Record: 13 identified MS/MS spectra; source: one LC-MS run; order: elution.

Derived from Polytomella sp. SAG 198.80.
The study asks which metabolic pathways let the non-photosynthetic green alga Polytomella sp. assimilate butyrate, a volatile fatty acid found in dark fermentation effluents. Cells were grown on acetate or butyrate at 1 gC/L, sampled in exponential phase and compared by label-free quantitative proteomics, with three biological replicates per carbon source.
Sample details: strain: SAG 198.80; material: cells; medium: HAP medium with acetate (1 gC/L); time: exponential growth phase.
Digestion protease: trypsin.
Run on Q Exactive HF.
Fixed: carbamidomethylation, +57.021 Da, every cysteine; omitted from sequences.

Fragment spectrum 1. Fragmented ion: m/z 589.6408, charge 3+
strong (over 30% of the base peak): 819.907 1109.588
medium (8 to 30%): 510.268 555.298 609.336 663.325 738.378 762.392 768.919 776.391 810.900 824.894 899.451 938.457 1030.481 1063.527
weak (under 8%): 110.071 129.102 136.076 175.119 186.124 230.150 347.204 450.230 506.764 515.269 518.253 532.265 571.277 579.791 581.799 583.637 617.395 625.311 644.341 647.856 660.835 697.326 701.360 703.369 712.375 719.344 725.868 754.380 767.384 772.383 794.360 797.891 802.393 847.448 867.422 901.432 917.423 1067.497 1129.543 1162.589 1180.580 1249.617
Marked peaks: y1 175.12; y3 347.20; y4 510.27; y5 609.34; y6 738.38; y7 867.42; y8 938.46; y9 1067.50; y10 1180.58; y12++ 725.87; y13++ 776.39; y14++ 819.91; b9++ 515.27; b10++ 579.79; y13-H2O++ 767.38; y14-H2O++ 810.90; b10-NH3++ 571.28; precursor-H2O+++ 583.64; Y immonium 136.08
First choice: KSTNRLEAEEVYTAR
Posterior probability: 99%
Monoisotopic mass: 1765.8959 Da
Share of listed intensity explained: 47%
Source protein: NADH dehydrogenase [ubiquinone] 1 alpha subcomplex subunit 13 (PPAR00522_LOCUS5815, A0A7S0UW27)
Position in protein: 68-82
Order not shown by the fragments: N4-R5, T13-A14
Probably co-isolated: ISENASVSEDDKASALK, charge 3, m/z 588.63; its peaks: y6 617.40; y8 847.45; b9 917.42; y10 1063.53; y11 1162.59

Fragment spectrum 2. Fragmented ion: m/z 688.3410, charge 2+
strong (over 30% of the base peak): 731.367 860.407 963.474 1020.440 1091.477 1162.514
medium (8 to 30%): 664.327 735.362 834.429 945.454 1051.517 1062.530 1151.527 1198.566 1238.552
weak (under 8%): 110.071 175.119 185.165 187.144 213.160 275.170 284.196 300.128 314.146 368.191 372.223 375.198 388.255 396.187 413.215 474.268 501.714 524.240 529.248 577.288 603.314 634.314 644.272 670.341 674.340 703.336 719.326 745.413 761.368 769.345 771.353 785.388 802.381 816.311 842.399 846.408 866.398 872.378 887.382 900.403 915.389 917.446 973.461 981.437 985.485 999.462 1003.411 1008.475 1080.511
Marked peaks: y1 175.12; y5 577.29; y6 664.33; y7 735.36; y7++ 368.19; y8 834.43; y9 963.47; y10 1062.53; b4 314.15; b5 413.22; y9-H2O 945.45; b5-NH3 396.19; b6-H2O 524.24
First choice: AGANVEVASVESSR
Posterior probability: 98%
Monoisotopic mass: 1374.6739 Da
Share of listed intensity explained: 25%
Source protein: DJ-1/PfpI domain-containing protein (PPAR00522_LOCUS13917, A0A7S0YN02)
Position in protein: 77-90
Order not shown by the fragments: A1-N4, V10-S13
Probably co-isolated: LVAACEGAEVAER, charge 2, m/z 687.84; its peaks: b2 213.16; b3 284.20; y3 375.20; y4 474.27; y7 731.37; y8 860.41; y9 1020.44; y10 1091.48; y11 1162.51

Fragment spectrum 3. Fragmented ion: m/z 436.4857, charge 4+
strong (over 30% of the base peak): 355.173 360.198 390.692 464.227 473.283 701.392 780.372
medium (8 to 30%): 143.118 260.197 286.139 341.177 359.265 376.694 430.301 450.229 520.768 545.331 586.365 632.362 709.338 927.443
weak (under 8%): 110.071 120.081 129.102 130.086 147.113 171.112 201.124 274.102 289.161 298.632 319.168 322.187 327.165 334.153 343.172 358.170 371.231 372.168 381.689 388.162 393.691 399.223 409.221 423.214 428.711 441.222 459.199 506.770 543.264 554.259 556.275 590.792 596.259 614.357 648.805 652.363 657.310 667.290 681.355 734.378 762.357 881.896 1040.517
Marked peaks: y1 147.11; y2 260.20; y3 359.27; y4 430.30; y5 545.33; y6 632.36; b3 322.19; b4 409.22; b6 709.34; b6++ 355.17; b7 780.37; b7++ 390.69; b8 927.44; b8++ 464.23; b9 1040.52; b9++ 520.77; b12++ 657.31; y1-H2O 129.10; y1-NH3 130.09; y6-H2O 614.36; b7-H2O 762.36; b7-H2O++ 381.69; b11-H2O++ 590.79; int. AV-CO 143.12; int. AV 171.11; int. ASD 274.10; int. DAV 286.14; int. YHA 372.17; int. HSY 388.16; int. DAVI 399.22; int. AHSY 459.20; H immonium 110.07; F immonium 120.08
First choice: LAHSYHAFLASDAVIK
Posterior probability: 99%
Monoisotopic mass: 1741.9152 Da
Share of listed intensity explained: 55%
Order not shown by the fragments: L1-H3, Y5-H6

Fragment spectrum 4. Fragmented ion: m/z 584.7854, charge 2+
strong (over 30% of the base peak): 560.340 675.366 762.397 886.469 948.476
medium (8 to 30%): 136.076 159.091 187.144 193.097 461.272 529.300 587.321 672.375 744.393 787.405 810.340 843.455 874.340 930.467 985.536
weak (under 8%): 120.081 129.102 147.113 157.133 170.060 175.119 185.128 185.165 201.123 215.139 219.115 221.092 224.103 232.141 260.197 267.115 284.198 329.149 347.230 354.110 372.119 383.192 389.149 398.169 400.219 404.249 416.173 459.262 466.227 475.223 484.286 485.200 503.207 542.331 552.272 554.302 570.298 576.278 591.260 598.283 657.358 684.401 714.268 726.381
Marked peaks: y1 147.11; y2 260.20; y3 347.23; y4 404.25; y5 461.27; y6 560.34; y7 675.37; y8 762.40; y9 948.48; b2 221.09; y1-H2O 129.10; y6-H2O 542.33; y7-H2O 657.36; y8-H2O 744.39; y9-H2O 930.47; y9-NH3++ 466.23; a2 193.10; int. SI 201.12; Y immonium 136.08; W immonium 159.09
First choice: GYWSDVGGSIK
Posterior probability: 99%
Monoisotopic mass: 1167.5560 Da
Share of listed intensity explained: 57%
Source protein: glucose-1-phosphate adenylyltransferase (PPAR00522_LOCUS6179, A0A6U0V060)
Position in protein: 364-374
Order not shown by the fragments: G1-Y2

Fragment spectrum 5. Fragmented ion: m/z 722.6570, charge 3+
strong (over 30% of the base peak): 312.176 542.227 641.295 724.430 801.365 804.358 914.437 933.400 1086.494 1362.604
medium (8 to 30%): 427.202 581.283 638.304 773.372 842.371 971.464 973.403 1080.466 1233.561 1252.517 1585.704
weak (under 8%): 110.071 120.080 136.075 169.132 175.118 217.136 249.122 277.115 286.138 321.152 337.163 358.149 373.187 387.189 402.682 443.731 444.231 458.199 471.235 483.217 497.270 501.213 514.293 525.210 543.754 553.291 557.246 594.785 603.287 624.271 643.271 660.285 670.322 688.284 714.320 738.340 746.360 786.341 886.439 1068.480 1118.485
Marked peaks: y1 175.12; y2 312.18; y3 427.20; y4 542.23; y5 641.30; y5++ 321.15; y6 804.36; y6++ 402.68; y7 933.40; y8 1080.47; y10 1252.52; b3 373.19; b5 581.28; b6 638.30; b7 801.37; b9 971.46; b10 1086.49; b10++ 543.75; b11 1233.56; b12 1362.60; y5-NH3 624.27; y6-H2O 786.34; y7-H2O++ 458.20; b10-H2O 1068.48; a2 217.14; a5 553.29; a7 773.37; int. FE-CO 249.12; int. FE 277.12; int. IGD 286.14; int. HGY 358.15; int. HGYI 471.24; H immonium 110.07; F immonium 120.08; Y immonium 136.08
First choice: LMQAHGYIGDFEYVDDHR
Posterior probability: 99%
Monoisotopic mass: 2164.9636 Da
Share of listed intensity explained: 72%
Source protein: 30S ribosomal protein S8, chloroplastic (PPAR00522_LOCUS7268, A0A7S0YBE7)
Position in protein: 40-57
Order not shown by the fragments: L1-Q3, A4-H5

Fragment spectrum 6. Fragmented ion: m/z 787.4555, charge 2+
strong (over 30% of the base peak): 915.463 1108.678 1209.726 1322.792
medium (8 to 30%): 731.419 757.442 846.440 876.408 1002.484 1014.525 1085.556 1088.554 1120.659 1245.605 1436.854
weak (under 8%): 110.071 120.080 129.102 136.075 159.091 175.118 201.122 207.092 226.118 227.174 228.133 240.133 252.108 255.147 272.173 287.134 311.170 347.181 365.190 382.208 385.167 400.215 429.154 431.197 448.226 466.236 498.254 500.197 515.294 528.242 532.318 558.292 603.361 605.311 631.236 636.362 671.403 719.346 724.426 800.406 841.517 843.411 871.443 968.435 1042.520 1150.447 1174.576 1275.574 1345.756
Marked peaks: y1 175.12; y8 841.52; y11 1108.68; y12 1209.73; y14 1436.85; b2 252.11; b3 365.19; b4 466.24; b3-H2O 347.18; b4-H2O 448.23; H immonium 110.07
First choice: HNLTPGLAVVLVGQR
Posterior probability: 90%
Monoisotopic mass: 1572.9100 Da
Share of listed intensity explained: 33%
Source protein: Tetrahydrofolate dehydrogenase/cyclohydrolase (A6XGU7)
Position in protein: 53-67
Order not shown by the fragments: P5-L7, A8-Q14

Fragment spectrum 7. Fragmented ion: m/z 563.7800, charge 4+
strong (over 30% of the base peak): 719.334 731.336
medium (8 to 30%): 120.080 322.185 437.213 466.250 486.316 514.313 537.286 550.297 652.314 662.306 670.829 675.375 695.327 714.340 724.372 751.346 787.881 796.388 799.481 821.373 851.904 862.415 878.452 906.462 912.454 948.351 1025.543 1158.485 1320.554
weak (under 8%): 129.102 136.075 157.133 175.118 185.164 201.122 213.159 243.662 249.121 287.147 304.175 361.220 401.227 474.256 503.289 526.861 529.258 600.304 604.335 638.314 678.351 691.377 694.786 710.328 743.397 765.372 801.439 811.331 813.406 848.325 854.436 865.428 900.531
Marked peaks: y1 175.12; y2 322.19; y3 437.21; y4 550.30; y5 678.35; y7 906.46; y10++ 670.83; y13++ 821.37; b2 304.18; b3 401.23; b4 514.31; b8 912.45; b12++ 731.34; b13++ 787.88; b14++ 851.90; y11-H2O++ 719.33; b2-NH3 287.15; a4 486.32; F immonium 120.08; Y immonium 136.08
First choice: FRPIPGEDDRYDLQIDFR
Posterior probability: 99%
Monoisotopic mass: 2251.1022 Da
Share of listed intensity explained: 49%
Source protein: Uncharacterized protein (PPAR00522_LOCUS6461, A0A7S0URQ0)
Position in protein: 174-191
Order not shown by the fragments: F1-R2, G6-D8, D9-Y11

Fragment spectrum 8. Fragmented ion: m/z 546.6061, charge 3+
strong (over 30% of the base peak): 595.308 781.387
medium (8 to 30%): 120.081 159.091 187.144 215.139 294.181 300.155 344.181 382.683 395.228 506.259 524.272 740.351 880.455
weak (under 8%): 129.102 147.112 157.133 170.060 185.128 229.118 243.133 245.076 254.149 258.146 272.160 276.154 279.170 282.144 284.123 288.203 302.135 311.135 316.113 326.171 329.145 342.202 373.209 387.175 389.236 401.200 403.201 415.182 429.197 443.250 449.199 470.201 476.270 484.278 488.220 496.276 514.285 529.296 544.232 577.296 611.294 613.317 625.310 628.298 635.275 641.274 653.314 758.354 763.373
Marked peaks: y1 147.11; y2 294.18; y3 395.23; y4 524.27; y5 595.31; y6 781.39; y7 880.46; b2 215.14; b3 344.18; b4 443.25; b5 514.29; b7 758.35; y1-H2O 129.10; y4-H2O 506.26; y5-H2O 577.30; y6-H2O 763.37; y6-NH3++ 382.68; b3-H2O 326.17; b5-H2O 496.28; b7-H2O 740.35; a2 187.14; int. EV 229.12; int. LE 243.13; int. ED 245.08; int. EVA-H2O 282.14; int. AET-H2O 284.12; int. EVA 300.16; int. AET 302.14; int. AED 316.11; int. LEV 342.20; int. VAED 415.18; int. EVAE 429.20; int. AETF 449.20; F immonium 120.08; W immonium 159.09
First choice: TLEVAEDVWAETFK
Posterior probability: 99%
Monoisotopic mass: 1636.7985 Da
Share of listed intensity explained: 79%
Source protein: Fructose-bisphosphate aldolase (PPAR00522_LOCUS4779, A0A7S0USX9)
Position in protein: 61-74
Order not shown by the fragments: T1-L2, E6-D7

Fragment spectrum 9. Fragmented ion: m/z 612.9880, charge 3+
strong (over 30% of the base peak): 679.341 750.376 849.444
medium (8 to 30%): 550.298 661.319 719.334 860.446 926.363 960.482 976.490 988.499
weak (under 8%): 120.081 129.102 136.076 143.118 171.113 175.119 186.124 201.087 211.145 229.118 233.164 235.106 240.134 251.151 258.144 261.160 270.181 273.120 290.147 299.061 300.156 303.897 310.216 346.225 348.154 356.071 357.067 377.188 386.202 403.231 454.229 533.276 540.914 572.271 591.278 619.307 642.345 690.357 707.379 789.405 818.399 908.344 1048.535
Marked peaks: y1 175.12; y2 290.15; y3 403.23; y4 550.30; y5 679.34; y6 750.38; y7 849.44; y9 1048.54; b2 171.11; b3 270.18; b6 642.35; b7 789.41; b8 860.45; b9 988.50; y2-NH3 273.12; y3-NH3 386.20; y4-NH3 533.28; y8-NH3 960.48; a2 143.12; int. AE 201.09; int. VE 229.12; int. FL-CO 233.16; int. EK-H2O 240.13; int. EK 258.14; int. FL 261.16; int. VAE 300.16; int. AEF 348.15; F immonium 120.08
First choice: GLVEKDFAQVAEFLDR
Posterior probability: 99%
Monoisotopic mass: 1835.9418 Da
Share of listed intensity explained: 77%
Order not shown by the fragments: G1-L2, E4-D6

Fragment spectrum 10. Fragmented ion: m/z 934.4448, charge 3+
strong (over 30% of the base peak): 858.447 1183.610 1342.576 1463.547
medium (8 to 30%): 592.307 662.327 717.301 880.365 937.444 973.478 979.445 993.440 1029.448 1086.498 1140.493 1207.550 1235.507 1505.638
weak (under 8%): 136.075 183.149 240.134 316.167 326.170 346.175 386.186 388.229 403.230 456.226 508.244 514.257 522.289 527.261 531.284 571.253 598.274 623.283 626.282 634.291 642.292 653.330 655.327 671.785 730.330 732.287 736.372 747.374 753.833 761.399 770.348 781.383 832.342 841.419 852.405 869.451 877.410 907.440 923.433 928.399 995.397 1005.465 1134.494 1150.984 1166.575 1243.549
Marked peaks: y4 403.23; y5 531.28; y6 662.33; y7 761.40; y8 858.45; y9 973.48; y11 1183.61; y11++ 592.31; b5 626.28; b9 1140.49; b11 1342.58; b11++ 671.79; b12 1505.64; y5-NH3 514.26; y8-NH3 841.42; y11-NH3 1166.58; b3-H2O 346.18; b8-H2O 993.44; int. PLD 326.17; int. PCK 386.19; int. PVMQ 456.23; int. PLDPV 522.29; int. PVMQA 527.26; int. PLDPVM 653.33; int. PCKEMA 717.30; Y immonium 136.08
First choice: YSLFDPCKEMAYIPLDPVMQAQGK
Posterior probability: 90%
Monoisotopic mass: 2800.3274 Da
Share of listed intensity explained: 59%
Order not shown by the fragments: Y1-D5, P6-E9, M10-A11, P14-L15, A21-K24

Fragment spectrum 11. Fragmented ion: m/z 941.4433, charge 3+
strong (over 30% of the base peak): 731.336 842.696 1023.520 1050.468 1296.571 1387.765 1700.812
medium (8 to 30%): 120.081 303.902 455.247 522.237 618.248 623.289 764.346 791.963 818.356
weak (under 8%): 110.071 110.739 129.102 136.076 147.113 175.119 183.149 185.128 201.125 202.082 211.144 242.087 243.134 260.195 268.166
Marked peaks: y1 147.11; y4 522.24; y5 623.29; y9 1023.52; b5 618.25; b6 731.34; b7 818.36; b11 1296.57; y1-H2O 129.10; b9-H2O 1050.47; int. IS 201.13; int. NS 202.08; int. LE 243.13; H immonium 110.07; F immonium 120.08; Y immonium 136.08
First choice: DTTHYISSYIDFLENSSIITNTCK
Posterior probability: 90%
Monoisotopic mass: 2821.3116 Da
Share of listed intensity explained: 54%
Source protein: Uncharacterized protein (PPAR00522_LOCUS17158, A0A7S0YRN9)
Position in protein: 87-110
Order not shown by the fragments: D1-Y5, S8-D11, F12-N15, S16-I19, N21-C23

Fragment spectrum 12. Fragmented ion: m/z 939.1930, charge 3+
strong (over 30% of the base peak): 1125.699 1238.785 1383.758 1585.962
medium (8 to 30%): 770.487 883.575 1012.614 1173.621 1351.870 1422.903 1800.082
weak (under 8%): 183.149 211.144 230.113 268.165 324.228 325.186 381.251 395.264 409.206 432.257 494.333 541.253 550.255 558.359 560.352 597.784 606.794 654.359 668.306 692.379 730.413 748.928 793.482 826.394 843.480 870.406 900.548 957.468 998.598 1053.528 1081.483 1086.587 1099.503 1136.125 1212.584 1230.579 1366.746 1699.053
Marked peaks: y4 432.26; y5 560.35; y7 770.49; y8 883.58; y9 1012.61; y10 1125.70; y11 1238.79; y12 1351.87; y13 1422.90; y14 1585.96; y14++ 793.48; y15 1699.05; y16 1800.08; y16++ 900.55; y21++ 1136.13; b2 230.11; b12 1230.58; b3-H2O 325.19; b9-H2O 870.41; b11-H2O 1099.50; b12-H2O 1212.58; int. LP-CO 183.15; int. LP 211.14; int. LPL 324.23
First choice: QTLTTGDGNQTIYALLLELPLKGSLR
Posterior probability: 99%
Monoisotopic mass: 2814.5491 Da
Share of listed intensity explained: 60%
Source protein: Alpha-glucan water dikinase-like N-terminal Ig-like domain-containing protein (PPAR00522_LOCUS14156, A0A7S0V7M8)
Position in protein: 231-256
Order not shown by the fragments: Q1-T2, L3-T5, G6-Q10, P20-L21, G23-R26

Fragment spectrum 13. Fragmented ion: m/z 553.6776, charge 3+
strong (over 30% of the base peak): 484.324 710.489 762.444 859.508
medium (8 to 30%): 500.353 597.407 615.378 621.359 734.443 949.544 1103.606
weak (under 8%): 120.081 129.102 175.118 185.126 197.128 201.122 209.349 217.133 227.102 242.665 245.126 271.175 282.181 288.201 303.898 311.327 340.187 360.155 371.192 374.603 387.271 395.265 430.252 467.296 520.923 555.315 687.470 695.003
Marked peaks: y1 175.12; y2 288.20; y3 387.27; y4 484.32; y4++ 242.67; y5 597.41; y6 710.49; b3 282.18; b4 395.27; b6 621.36; b7 734.44; y2-NH3 271.18; y4-NH3 467.30; int. PV 197.13; int. LS 201.12; int. PE 227.10; int. LPE 340.19
First choice: LPALPELSQLIPVLR
Posterior probability: 99%
Monoisotopic mass: 1658.0131 Da
Share of listed intensity explained: 49%
Source protein: Acetolactate synthase (PPAR00522_LOCUS22260, A0A7S0YXN6)
Position in protein: 270-284
Order not shown by the fragments: L1-A3, P5-E6, S8-Q9
Probably co-isolated: IEQLAPFPFDLVLR, charge 3, m/z 553.32; its peaks: b3 371.19; y4 500.35; b5 555.32; y5 615.38; y6 762.44; y7 859.51